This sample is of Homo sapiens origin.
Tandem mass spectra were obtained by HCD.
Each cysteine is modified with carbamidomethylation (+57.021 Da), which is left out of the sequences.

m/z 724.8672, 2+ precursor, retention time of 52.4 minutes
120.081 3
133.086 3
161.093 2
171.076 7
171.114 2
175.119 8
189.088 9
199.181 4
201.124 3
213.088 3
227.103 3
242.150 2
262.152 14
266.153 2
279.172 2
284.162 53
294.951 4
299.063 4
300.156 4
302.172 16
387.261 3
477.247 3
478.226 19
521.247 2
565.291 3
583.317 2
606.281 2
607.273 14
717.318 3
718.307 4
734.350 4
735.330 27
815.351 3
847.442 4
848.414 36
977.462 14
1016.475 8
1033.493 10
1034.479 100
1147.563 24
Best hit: TSLLGELQESQ[Deamidated]SR
Estimated probability: 0.98
Other possibilities: nothing close
Mods: deamidation on Q11
Elemental formula: C59H101N17O25
Theoretical neutral mass: 1447.7155 Da
Precursor error: +3.0 ppm
Source protein: NF-kappa-B essential modulator (IKBKG, Q9Y6K9)
Location: 147-159
Precursor neutral mass: 1447.720 Da
Order taken from the database: T1-S2, S10-Q11
Interpreted peaks:
120.081 3 unassigned
133.086 3 unassigned
161.093 2 a2
171.076 7 b2-H2O
171.114 2 int. LG
175.119 8 y1
189.088 9 b2
199.181 4 unassigned
201.124 3 int. SL
213.088 3 unassigned
227.103 3 unassigned
242.150 2 int. LQ
262.152 14 y2
266.153 2 unassigned
279.172 2 unassigned
284.162 53 b3-H2O
294.951 4 unassigned
299.063 4 unassigned
300.156 4 int. LGE
302.172 16 b3
387.261 3 unassigned
477.247 3 unassigned
478.226 19 y4
521.247 2 unassigned
565.291 3 unassigned
583.317 2 b6-H2O
606.281 2 unassigned
607.273 14 y5
717.318 3 y6-H2O
718.307 4 y6-NH3
734.350 4 unassigned
735.330 27 y6
815.351 3 unassigned
847.442 4 unassigned
848.414 36 y7
977.462 14 y8
1016.475 8 y9-H2O
1033.493 10 unassigned
1034.479 100 y9
1147.563 24 y10